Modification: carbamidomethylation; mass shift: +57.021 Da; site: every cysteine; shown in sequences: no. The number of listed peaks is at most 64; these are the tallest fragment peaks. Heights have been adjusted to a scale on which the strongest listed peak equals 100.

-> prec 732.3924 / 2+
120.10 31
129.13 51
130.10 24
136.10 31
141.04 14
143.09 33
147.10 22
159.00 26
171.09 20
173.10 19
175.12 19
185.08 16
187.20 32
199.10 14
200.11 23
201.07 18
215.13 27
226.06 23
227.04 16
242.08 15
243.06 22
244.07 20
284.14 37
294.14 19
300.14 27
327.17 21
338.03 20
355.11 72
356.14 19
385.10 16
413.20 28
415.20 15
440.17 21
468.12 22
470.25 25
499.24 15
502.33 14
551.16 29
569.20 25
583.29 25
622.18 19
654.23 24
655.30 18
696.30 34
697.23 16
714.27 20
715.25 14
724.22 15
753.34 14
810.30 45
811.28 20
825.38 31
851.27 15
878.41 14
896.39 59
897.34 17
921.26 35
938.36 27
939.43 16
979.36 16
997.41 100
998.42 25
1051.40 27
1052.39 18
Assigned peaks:
147.10	y1
294.14	y2
753.34	y7
810.30	y8
938.36	y9
1051.40	y10
171.09	b2
284.14	b3
413.20	b4
143.09	a2
385.10	a4
654.23	y6 or b6
120.10	imm F
811.28	y8 iso1
939.43	y9 iso1
1052.39	y10 iso1
First choice: LGLEIQGVSGTDFK, near certain
Modifications: none | Formula: C65H106N16O22 | Theoretical neutral mass: 1462.7668 Da | Precursor mass error: +2.4 ppm | Intensity explained: 25% | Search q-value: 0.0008 | Protein match: Serine hydroxymethyltransferase (A0A913XLG8) | Position in protein: 422-435 | Taxon: Exaiptasia diaphana | Observed mass: 1462.770 Da | Residues whose order the peaks leave open: L1-G2, V8-D12

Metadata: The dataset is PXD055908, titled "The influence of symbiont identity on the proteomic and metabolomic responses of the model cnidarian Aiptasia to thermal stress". The sample under study is from Exaiptasia diaphana. Sample conditions: material: host tissue fraction (symbionts removed). The peptides come from proteins digested with trypsin. Instrument = Orbitrap Fusion Lumos; fragmentation = HCD. The fragment scans are low resolution (about ±0.5 m/z).